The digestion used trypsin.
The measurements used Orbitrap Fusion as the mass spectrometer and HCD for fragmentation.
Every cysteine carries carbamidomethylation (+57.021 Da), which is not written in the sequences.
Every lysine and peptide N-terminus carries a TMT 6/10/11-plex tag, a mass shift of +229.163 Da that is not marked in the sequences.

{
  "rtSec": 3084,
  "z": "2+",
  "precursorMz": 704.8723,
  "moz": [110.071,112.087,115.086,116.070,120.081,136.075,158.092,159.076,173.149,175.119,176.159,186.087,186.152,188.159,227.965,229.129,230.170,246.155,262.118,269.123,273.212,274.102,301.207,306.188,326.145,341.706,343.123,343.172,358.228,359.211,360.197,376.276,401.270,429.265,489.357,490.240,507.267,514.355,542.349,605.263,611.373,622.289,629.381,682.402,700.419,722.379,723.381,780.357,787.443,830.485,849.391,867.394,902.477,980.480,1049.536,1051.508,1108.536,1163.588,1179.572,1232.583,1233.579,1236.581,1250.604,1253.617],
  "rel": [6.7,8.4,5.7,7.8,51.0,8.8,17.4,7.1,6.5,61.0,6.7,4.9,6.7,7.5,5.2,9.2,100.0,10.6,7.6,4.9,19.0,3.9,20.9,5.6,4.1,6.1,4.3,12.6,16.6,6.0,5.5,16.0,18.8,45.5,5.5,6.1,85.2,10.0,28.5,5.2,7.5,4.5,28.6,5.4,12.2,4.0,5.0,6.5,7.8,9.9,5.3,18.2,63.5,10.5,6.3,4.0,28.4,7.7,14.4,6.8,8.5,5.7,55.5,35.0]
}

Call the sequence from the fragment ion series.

The 2+ precursor ion, m/z 704.8723, has neutral mass 1407.730 Da.

y ions, from the C-terminus, starting at water plus a proton (19.018):
y1 175.119: +156.101 = R
y2 246.155: +71.036 = A
y3 360.197: +114.042 = N
y4 507.267: +147.070 = F
y5 622.289: +115.022 = D
y7 780.357: +158.068 = tentatively A + S, or G + T, order unknown
y8 867.394: +87.037 = S
y9 980.480: +113.086 = L/I
y10 1051.508: +71.028 = A
y11 1108.536: +57.028 = G
Intact peptide (MH+) less the final y ion: 300.20 = A with the terminal +229.16

The b ions, taken from the N-terminus, build up from a proton (1.007):
b1 301.207: +300.200 = A with the terminal +229.16
b2 358.228: +57.021 = G
b3 429.265: +71.037 = A
b4 542.349: +113.084 = L/I
b5 629.381: +87.032 = S
b6 700.419: +71.038 = A
b7 787.443: +87.024 = S
b8 902.477: +115.034 = D
b9 1049.536: +147.059 = F
b10 1163.588: +114.052 = N
Last b ion to whole peptide (MH+, less water): 227.14 = tentatively A + R, or L/I + N, or Q + V, order unknown

Assigned peptide AGAISASDFNAR, theoretical mass 1407.731 Da. These steps cannot tell L from I.

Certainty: 99%
What each peak is:
Imm-R-NH3 112.087
Imm-F 120.081
y1-NH3 158.092
internal-SA 159.076
y1 175.119
internal-NA 186.087
y2-NH3 229.129
whole tag 230.170
y2 246.155
internal-FN 262.118
a1 273.212
internal-ASD 274.102
b1 301.207
y3-NH3 343.172
b2 358.228
y3 360.197
a3 401.270
b3 429.265
y4-NH3 490.240
y4 507.267
a4 514.355
b4 542.349
y5-NH3 605.263
b5-H2O 611.373
y5 622.289
b5 629.381
b6-H2O 682.402
b6 700.419
y7 780.357
b7 787.443
y8-H2O 849.391
y8 867.394
b8 902.477
y9 980.480
b9 1049.536
y10 1051.508
y11 1108.536
b10 1163.588